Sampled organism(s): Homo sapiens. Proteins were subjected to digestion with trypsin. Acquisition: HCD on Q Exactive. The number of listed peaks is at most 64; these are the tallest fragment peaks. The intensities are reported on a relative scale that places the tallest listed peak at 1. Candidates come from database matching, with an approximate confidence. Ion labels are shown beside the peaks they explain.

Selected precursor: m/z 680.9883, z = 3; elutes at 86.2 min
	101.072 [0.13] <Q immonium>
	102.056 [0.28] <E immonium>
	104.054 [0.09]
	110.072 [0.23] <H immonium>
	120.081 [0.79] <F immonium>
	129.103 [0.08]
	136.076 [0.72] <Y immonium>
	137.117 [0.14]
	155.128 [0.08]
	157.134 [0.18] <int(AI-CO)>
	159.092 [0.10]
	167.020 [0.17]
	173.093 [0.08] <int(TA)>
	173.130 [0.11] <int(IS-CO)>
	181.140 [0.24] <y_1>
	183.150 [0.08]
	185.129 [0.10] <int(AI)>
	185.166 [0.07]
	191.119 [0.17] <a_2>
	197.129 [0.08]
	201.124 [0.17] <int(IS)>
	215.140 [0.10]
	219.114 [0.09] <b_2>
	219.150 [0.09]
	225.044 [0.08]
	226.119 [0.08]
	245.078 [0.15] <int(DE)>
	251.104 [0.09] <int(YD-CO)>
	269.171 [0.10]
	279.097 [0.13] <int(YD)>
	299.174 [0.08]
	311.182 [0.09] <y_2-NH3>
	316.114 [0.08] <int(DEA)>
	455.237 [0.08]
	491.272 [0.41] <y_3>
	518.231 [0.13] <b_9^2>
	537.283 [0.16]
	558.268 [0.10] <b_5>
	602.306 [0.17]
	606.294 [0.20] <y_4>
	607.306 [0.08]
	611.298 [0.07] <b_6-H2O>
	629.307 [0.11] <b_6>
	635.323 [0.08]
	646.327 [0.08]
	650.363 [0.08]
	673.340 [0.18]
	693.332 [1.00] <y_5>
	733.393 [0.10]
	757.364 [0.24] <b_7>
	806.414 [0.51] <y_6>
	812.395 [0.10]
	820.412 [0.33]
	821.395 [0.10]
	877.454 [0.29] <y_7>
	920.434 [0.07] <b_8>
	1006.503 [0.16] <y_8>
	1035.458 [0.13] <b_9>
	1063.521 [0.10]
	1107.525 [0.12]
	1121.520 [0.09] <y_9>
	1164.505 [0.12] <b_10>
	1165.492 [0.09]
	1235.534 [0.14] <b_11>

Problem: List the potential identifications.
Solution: AFTHTAQYDEAISDYFR(+6) (99%)

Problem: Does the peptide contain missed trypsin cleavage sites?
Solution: No, none.

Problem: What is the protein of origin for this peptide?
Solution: Bifunctional purine biosynthesis protein ATIC (ATIC, P31939), residues 178 to 194.

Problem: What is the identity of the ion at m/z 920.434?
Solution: The peak at m/z 920.434 is assigned to b_8, which represents the first 8 residues (AFTHTAQY), charge 1+.